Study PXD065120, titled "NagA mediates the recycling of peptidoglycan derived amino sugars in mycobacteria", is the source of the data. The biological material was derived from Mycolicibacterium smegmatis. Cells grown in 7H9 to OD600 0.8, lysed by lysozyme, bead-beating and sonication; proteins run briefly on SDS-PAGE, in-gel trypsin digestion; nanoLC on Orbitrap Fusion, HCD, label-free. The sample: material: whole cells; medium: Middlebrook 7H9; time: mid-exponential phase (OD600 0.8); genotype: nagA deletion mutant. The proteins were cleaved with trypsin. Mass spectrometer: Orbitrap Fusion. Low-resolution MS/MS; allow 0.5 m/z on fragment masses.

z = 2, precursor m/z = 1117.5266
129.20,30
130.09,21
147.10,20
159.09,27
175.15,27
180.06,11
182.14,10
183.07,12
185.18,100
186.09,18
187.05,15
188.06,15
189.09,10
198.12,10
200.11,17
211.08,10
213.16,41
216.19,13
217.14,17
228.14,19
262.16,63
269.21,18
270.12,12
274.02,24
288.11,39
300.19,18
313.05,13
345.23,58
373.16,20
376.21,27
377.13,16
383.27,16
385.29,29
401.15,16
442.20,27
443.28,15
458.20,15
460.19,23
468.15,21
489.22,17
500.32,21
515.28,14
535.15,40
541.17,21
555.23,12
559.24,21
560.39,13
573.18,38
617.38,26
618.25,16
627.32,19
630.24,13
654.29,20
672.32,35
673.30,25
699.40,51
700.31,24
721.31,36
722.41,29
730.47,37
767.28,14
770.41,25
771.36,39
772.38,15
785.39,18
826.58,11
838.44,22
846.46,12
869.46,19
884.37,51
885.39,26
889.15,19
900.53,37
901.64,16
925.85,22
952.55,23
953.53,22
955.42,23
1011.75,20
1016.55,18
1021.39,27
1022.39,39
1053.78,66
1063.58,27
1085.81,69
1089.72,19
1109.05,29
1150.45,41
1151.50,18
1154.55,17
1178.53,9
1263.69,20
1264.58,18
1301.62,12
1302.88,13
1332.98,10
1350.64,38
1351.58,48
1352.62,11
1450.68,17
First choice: LVGDTGEIVSIEHYGESADDK [99%]
Modifications: none; Precursor mass error: +0.0 ppm; Intensity explained: 31%; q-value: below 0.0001; Protein match: Transketolase (tkt, A0QWY0); Position in protein: 653-673; Protein's organism: Mycolicibacterium smegmatis; Observed mass: 2233.039 Da; Order not fixed by the main ion series: L1-V2, G3-D4, T5-G6, V9-S10, G15-E16, S17-A18
Peak assignments: a2 = 185.18 | y2 = 262.16 | y8 = 884.37 | b2 = 213.16 | y10 = 1150.45 | y5 = 535.15 | y12 or b13 = 1350.64 | y7 = 721.31 | b7 = 672.32 | y1-H2O = 129.20 | b4 = 385.29 | y9 = 1021.39 | y8 13C = 885.39 | b5-H2O = 468.15 | y1 = 147.10 | y11 = 1263.69 | b7-H2O = 654.29 | y10 13C = 1151.50 | y11 13C = 1264.58 | b8 = 785.39 | y3 = 377.13 | a5 = 458.20 | a6 = 515.28 | y15 2+ = 846.46